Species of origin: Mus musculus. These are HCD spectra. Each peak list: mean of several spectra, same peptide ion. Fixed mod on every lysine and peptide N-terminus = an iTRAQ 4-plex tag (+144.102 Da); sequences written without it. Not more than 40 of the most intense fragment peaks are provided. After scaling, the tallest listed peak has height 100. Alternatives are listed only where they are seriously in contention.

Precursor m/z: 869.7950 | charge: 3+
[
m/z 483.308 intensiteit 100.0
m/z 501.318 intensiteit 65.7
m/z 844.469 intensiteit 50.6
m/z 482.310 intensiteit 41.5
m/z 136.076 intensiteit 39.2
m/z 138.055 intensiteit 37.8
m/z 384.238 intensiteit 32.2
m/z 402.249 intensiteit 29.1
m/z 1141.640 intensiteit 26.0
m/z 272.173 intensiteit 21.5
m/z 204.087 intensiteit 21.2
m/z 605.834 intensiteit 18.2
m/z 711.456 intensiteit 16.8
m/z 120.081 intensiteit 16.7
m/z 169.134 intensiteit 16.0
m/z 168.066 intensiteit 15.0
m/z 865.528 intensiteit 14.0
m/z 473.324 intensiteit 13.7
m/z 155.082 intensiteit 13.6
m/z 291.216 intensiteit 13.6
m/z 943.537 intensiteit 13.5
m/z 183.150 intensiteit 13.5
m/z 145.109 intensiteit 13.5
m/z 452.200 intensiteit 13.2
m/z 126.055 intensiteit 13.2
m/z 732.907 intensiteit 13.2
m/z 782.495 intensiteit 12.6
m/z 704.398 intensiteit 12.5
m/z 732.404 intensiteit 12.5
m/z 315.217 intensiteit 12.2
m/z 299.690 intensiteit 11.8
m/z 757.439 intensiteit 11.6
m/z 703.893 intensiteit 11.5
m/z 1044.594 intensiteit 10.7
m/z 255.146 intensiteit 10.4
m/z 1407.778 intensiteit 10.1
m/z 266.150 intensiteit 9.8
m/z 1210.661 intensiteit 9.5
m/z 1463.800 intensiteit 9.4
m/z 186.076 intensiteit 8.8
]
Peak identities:
ion	m/z
y(2) +PR	272.173
y(4) +PL	482.310
y(6) +FQ	757.439
y(7) +S	844.469
y(8) +V	943.537
y(9) +T	1044.594
y(10) +P	1141.640
b(2) +VA	315.217
b(3) +S	402.249
b(4) +V	501.318
b(6) +PI	711.456
b(7) +A	782.495
y(2)-17	255.146
y(11)-98	1210.661
y(11)-98(2+)	605.834
y(13)-98(2+)	703.893
y(14)-98	1463.800
y(14)-98(2+)	732.404
b(3)-18	384.238
b(4)-18	483.308
b(8)-18	865.528
a(4)	473.324
internal GP	155.082
imm. F	120.081
imm. Y	136.076
tag ion	145.109
y(13)-98(2+)+i	704.398
y(14)-98(2+)+i	732.907
Peptide: VASVPIATYGPVS[Phospho]PTVSFQPLPR
How sure: firm, 98%
PTMs: phosphorylation on S13 | Formula: C115[13C]3H188N28[15N]O35P | Theoretical neutral mass: 2606.3631 Da | Matched intensity: 78% | Cleavages seen: 12 of 22 | Source protein: Mitochondrial antiviral-signaling protein (Mavs, Q8VCF0)